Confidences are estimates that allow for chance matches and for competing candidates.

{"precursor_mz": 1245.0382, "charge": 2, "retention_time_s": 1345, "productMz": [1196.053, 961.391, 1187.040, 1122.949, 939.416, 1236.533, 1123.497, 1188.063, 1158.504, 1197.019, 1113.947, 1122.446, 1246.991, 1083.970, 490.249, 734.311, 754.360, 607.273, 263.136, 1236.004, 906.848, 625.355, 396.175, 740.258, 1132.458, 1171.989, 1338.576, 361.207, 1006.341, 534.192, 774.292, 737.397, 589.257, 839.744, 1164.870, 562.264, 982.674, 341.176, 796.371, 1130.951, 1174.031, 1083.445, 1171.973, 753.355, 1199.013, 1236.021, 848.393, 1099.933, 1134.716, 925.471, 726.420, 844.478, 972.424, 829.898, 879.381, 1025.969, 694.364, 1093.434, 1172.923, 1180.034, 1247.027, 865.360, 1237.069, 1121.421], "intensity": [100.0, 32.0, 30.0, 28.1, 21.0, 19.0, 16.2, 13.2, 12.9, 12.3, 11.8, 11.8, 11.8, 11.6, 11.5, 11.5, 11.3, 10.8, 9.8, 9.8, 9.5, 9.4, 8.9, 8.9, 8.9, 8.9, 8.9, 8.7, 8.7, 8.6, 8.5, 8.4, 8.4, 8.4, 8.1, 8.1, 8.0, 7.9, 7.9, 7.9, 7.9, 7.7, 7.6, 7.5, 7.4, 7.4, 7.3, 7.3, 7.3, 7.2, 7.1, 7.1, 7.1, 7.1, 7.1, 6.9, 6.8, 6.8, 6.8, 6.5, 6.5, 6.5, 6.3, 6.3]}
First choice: KPDGVKESTES[+79.9663]SN[+0.9840]TTIEDEDVK (prob. 55%)
Fragment ions:
341.176	b3
361.207	y3
490.249	y4
625.355	b6
734.311	y6
737.397	b7-NH3
774.292	y13^2
925.471	b9-NH3
1025.969	y19-H3PO4^2
1113.947	b20-NH3^2
1122.446	b20^2
1122.949	b20^2 M+1
1132.458	y20^2
1171.989	b21^2
1196.053	precursor-H3PO4^2
1236.021	precursor-H2O^2
1236.533	precursor-NH3^2

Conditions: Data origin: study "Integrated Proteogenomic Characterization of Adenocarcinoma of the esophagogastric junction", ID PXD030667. The specimen is from Homo sapiens. The protein sample was treated with trypsin for digestion. The data come from autoflex.